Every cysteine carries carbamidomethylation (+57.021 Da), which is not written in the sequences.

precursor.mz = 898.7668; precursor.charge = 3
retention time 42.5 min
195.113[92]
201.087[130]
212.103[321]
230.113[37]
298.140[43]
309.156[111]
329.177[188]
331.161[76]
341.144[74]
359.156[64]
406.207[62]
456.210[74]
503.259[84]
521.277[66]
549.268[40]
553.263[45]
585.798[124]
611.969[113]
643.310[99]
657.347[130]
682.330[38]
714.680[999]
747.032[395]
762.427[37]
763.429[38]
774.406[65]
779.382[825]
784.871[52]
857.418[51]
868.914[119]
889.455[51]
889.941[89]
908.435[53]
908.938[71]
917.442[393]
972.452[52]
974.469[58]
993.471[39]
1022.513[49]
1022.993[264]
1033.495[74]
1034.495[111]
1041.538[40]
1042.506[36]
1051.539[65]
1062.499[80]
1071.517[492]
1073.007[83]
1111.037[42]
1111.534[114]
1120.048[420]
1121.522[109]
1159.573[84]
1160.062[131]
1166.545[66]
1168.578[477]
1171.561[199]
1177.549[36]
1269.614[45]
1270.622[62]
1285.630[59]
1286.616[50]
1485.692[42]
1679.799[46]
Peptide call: GTAEPPPPNPPAPADDEGLVDYYRR (99%)
Mods: none; Molecular formula: C119H176N32O40; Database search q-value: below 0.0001; From protein: Mycothiol-dependent maleylpyruvate isomerase metal-binding domain-containing protein (FRAAL6196, Q0RCK5); Observed mass: 2693.279 Da; Stretches of unproven order: G1-A3, P11-A12, P13-D15, G18-D21, Y22-R25
Fragment assignments: 657.347 [y4] | 329.177 [y4²⁺] | 1041.538 [y8] | 521.277 [y8²⁺] | 585.798 [y9²⁺] | 1285.630 [y10] | 643.310 [y10²⁺] | 784.871 [y13²⁺] | 868.914 [y15²⁺] | 917.442 [y16²⁺] | 974.469 [y17²⁺] | 1022.993 [y18²⁺] | 1071.517 [y19²⁺] | 1120.048 [y20²⁺] | 1168.578 [y21²⁺] | 230.113 [b3] | 359.156 [b4] | 456.210 [b5] | 553.263 [b6] | 908.435 [y16-H2O²⁺] | 908.938 [y16-NH3²⁺] | 1062.499 [y19-H2O²⁺] | 1111.037 [y20-H2O²⁺] | 1111.534 [y20-NH3²⁺] | 1159.573 [y21-H2O²⁺] | 1160.062 [y21-NH3²⁺] | 212.103 [b3-H2O] | 341.144 [b4-H2O] | 331.161 [a4] | 195.113 [internal PP] | 201.087 [internal AE] | 298.140 [internal AEP] | 309.156 [internal PPN] | 406.207 [internal PPPN] | 503.259 [internal PPPPN] | 549.268 [internal PPAPAD]

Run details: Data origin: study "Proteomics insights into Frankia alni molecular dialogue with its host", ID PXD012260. The sample is from Frankia alni ACN14a. Experimental condition: strain: ACN14a. The protease used was trypsin. Tandem mass spectra were obtained on Q Exactive.